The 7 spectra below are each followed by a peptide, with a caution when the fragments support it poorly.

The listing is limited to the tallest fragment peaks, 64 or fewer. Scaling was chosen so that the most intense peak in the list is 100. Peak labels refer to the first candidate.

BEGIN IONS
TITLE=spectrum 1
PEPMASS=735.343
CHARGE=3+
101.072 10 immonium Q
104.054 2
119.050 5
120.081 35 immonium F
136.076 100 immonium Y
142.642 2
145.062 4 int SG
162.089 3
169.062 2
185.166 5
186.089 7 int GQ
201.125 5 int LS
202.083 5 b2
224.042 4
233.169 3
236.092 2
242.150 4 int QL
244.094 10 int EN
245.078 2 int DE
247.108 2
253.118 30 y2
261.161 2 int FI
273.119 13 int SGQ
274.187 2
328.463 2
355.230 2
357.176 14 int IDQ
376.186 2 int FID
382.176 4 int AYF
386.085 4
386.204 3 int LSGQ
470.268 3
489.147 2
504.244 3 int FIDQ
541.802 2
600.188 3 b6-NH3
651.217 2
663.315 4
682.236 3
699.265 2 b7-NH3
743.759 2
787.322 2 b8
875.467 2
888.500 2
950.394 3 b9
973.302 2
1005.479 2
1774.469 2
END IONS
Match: SNDENGVAYFIDQLLSGQYA, tentative, 60%

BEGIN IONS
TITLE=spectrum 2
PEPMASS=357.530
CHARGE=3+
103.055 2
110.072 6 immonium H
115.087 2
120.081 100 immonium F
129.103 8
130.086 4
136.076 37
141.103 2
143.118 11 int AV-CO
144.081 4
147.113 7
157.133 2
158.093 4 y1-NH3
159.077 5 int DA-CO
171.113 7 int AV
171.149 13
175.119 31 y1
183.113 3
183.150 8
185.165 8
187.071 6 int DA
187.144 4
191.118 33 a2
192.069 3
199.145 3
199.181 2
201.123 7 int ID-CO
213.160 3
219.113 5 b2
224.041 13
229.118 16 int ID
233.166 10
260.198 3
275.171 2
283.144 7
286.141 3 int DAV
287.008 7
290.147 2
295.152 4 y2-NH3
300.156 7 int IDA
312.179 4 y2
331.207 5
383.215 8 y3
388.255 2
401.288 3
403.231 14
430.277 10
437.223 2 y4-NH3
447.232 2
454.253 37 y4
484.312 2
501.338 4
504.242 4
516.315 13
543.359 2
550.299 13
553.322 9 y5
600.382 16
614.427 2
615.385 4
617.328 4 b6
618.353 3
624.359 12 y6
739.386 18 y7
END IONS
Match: AFIDAVAAHR, firm, 99%
Matched intensity: 57%
Backbone bonds with an ion: 8 of 9
Source protein: Catalase-2 (katE, P42234)

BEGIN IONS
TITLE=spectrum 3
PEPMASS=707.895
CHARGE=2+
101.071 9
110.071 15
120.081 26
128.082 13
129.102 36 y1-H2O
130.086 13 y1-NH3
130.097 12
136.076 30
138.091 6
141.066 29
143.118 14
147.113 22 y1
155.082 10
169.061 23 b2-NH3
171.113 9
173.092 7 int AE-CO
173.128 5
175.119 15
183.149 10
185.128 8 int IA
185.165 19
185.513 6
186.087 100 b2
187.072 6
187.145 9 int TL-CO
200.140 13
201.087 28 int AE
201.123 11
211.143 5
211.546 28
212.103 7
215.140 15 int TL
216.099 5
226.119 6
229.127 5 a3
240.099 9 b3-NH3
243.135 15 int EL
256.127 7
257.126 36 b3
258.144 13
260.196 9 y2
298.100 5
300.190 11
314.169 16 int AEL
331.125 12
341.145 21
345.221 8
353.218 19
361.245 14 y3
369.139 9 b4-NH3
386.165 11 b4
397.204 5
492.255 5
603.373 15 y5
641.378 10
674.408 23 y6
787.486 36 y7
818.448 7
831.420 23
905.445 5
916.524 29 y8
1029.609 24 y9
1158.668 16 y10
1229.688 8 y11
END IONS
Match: ANAELEIALETLK, firm, 99%
Matched intensity: 54%
Backbone bonds with an ion: 10 of 12
Source protein: Phosphoserine phosphatase RsbP (rsbP, O07014)

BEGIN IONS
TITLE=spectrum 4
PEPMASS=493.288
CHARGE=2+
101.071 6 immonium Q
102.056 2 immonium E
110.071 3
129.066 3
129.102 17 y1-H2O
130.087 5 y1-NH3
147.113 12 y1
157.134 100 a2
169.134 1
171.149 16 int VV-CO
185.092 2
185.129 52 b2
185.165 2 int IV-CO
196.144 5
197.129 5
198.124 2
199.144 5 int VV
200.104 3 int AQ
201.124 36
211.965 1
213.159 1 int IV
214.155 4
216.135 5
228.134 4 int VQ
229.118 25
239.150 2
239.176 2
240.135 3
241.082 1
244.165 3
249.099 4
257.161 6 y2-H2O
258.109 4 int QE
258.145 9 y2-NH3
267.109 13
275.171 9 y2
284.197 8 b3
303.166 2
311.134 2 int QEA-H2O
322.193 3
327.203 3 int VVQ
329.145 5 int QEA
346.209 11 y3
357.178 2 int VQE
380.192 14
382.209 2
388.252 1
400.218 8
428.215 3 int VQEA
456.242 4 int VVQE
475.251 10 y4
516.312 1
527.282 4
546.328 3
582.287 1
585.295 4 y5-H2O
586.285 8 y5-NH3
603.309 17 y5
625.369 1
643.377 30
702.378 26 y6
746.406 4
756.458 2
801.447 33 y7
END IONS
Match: AIVVQEAQK, firm, 99%
Matched intensity: 66%
Backbone bonds with an ion: 7 of 8
Source protein: Pyruvate dehydrogenase E1 component subunit beta (pdhB, P21882)

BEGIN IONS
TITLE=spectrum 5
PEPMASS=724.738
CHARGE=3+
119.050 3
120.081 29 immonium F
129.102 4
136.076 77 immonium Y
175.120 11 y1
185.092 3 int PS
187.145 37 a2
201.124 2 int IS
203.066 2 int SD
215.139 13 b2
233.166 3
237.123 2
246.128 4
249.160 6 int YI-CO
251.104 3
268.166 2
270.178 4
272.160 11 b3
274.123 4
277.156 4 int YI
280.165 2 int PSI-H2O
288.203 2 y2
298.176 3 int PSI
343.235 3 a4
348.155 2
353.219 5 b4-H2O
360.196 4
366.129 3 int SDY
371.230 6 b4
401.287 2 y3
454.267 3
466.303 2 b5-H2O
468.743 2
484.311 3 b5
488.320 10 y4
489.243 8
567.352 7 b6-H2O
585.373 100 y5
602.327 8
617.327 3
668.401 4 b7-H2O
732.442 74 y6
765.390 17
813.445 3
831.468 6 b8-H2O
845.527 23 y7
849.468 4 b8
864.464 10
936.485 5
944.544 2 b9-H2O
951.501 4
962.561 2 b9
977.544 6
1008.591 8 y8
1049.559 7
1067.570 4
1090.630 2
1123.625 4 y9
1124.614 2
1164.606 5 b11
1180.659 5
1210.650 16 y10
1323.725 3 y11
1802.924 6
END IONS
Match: TIGVLTTYISDYIFPSIIR, firm, 99%
Matched intensity: 79%
Backbone bonds with an ion: 15 of 18
Source protein: Arabinose metabolism transcriptional repressor (araR, P96711)

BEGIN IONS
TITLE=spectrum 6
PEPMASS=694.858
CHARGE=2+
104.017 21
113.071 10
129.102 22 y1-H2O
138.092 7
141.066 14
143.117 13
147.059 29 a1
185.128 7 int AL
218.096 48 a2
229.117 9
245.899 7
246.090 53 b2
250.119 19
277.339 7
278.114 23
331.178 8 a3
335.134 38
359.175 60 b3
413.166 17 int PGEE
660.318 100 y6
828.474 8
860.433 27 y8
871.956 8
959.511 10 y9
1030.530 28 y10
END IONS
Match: C[+71.0371]ALAVSIPGEETK, good, 90%
Source protein: dITP/XTP pyrophosphatase (ysnA, P94558)

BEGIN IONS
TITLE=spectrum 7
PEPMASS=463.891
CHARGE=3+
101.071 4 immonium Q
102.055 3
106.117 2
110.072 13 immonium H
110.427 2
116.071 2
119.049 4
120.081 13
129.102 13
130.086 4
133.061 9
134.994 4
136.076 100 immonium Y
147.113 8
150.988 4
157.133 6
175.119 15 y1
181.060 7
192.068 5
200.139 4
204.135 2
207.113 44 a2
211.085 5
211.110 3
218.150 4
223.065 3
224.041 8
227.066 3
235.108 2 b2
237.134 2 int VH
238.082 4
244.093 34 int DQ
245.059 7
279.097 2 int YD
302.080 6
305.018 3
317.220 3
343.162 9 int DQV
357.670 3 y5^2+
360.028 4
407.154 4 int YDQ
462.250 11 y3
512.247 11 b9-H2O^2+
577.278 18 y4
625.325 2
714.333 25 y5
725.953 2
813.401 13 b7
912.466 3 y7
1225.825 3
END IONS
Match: AYDQVVHDIC[+71.0371]R, good, 90%
Source protein: 1-deoxy-D-xylulose-5-phosphate synthase (dxs, P54523)

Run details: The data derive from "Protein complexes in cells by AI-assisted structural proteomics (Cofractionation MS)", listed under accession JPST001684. Species of origin: Bacillus subtilis subsp. subtilis str. 168. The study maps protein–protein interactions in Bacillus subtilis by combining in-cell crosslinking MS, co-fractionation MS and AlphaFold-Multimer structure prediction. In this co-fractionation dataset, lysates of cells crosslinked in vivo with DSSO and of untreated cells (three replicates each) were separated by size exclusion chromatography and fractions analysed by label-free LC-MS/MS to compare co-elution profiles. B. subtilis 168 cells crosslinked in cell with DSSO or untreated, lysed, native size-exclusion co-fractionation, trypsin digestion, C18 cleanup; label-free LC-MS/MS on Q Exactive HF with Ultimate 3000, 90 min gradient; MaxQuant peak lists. The protein sample was treated with trypsin for digestion.